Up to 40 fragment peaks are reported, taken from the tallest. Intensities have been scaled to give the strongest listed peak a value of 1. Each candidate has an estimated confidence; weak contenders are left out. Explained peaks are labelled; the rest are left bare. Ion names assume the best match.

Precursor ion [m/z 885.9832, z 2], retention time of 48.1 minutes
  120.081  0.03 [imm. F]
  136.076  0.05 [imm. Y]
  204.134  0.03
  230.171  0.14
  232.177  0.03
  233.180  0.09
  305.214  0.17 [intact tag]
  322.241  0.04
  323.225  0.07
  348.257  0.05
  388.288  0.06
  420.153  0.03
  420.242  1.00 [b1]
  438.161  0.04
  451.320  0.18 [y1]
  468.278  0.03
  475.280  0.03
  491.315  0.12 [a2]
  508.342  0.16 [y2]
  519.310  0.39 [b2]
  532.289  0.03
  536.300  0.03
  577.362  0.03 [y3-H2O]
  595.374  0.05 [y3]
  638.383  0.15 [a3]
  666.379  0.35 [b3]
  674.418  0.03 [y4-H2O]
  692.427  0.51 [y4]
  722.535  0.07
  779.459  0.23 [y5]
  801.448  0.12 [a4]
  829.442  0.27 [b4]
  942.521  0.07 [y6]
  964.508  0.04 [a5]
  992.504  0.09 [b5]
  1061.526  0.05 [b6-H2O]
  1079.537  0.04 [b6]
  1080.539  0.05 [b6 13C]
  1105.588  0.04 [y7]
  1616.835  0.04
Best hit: [+304.2071]-DVFYYSPSGK[+304.2071] (99%)
Chemical formula: C71[13C]14H125N13[15N]4O23 | Precursor error: +1.9 ppm | Bonds covered: 9 of 9 | Precursor neutral mass: 1769.952 Da | Order not fixed by the main ion series: none

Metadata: Organism(s): Rattus norvegicus. Experimental condition: material: whole brain. The protease here was trypsin. Note that the data were acquired on Orbitrap Fusion with HCD fragmentation.